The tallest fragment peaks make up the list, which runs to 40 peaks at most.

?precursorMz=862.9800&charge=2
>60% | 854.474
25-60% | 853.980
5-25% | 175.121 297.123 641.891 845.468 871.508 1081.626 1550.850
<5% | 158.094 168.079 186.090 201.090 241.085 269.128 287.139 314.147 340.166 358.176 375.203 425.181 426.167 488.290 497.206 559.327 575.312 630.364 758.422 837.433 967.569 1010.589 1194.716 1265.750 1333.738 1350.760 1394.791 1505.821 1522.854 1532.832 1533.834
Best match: QGQEALARLQAALAER [0.99]
PTMs: none; Calculated mass: 1723.9329 Da; Error: +7.3 ppm; Explained intensity: 95%; Protein: Tubulin-specific chaperone C (TBCC, Q15814); Protein positions: 112-127; Species: Homo sapiens
Ions assigned: 158.094 is a2; 168.079 is b2-18; 175.121 is y1; 186.090 is b2; 201.090 is EA internal; 287.139 is y2-17; 297.123 is b3-17; 314.147 is b3; 358.176 is y3-17; 375.203 is y3; 425.181 is b4-18; 426.167 is b4-17; 488.290 is y4; 497.206 is b5-17; 559.327 is y5; 575.312 is b11-17^2+; 630.364 is y6; 641.891 is y12^2+; 758.422 is y7; 837.433 is b8-17; 853.980 is prec-18^2+; 854.474 is prec-17^2+; 871.508 is y8; 1010.589 is y9-17; 1081.626 is y10-17; 1194.716 is y11-17; 1265.750 is y12-17; 1333.738 is b13-17; 1350.760 is b13; 1394.791 is y13-17; 1522.854 is y14-17; 1532.832 is b15-18; 1533.834 is b15-17; 1550.850 is b15

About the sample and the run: This one is from Homo sapiens. Proteins were proteolysed with trypsin. Note that fragmentation was by HCD.